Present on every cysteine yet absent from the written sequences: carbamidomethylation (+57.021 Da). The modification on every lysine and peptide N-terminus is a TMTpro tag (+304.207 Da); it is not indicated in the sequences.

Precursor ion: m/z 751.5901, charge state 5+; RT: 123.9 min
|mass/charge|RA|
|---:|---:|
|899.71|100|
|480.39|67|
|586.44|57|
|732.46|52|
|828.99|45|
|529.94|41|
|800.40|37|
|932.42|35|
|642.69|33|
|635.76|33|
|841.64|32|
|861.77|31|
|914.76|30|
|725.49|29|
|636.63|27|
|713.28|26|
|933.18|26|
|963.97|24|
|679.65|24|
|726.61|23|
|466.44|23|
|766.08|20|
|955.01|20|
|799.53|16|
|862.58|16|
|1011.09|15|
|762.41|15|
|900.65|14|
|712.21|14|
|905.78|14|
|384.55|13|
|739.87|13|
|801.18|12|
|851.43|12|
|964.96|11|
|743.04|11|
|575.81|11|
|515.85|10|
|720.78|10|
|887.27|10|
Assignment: EYQPHVIVSTTGPNPFTTLTDRELEEYRR with an M+1 precursor
ID confidence: low
Could also be: EYQPHVIVSTTGPN[Deamidated]PFTTLTDRELEEYRR, very low
Precursor neutral mass: 3752.914 Da (M+1 peak)
Fragment ions (best match): y8²⁺ at 575.81 | y13²⁺ at 841.64 | y15³⁺ at 642.69 | y17³⁺ at 713.28 | y18³⁺ at 732.46 | y20³⁺ at 799.53 | y22³⁺ at 861.77 | y24³⁺ at 932.42 | b3 at 725.49 | b5²⁺ at 480.39 | b6²⁺ at 529.94 | b7²⁺ at 586.44 | b8²⁺ at 635.76 | b9²⁺ at 679.65 | y15²⁺ or b23³⁺ at 963.97

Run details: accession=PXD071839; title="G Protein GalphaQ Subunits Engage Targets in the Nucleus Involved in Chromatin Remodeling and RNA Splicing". The biological source of the sample is Homo sapiens. Sample conditions: strain: HEK293A; material: cells; extract: streptavidin pulldown of biotinylated proteins; multiplexed conditions: Galphaq(Q209L)-TurboID, Galphaq(wild type)-TurboID, TurboID-CaaX control. Cleavage enzyme: trypsin. Which instrument and fragmentation? Orbitrap Fusion and CID. Fragment masses are of low resolution, good to about 0.5 m/z.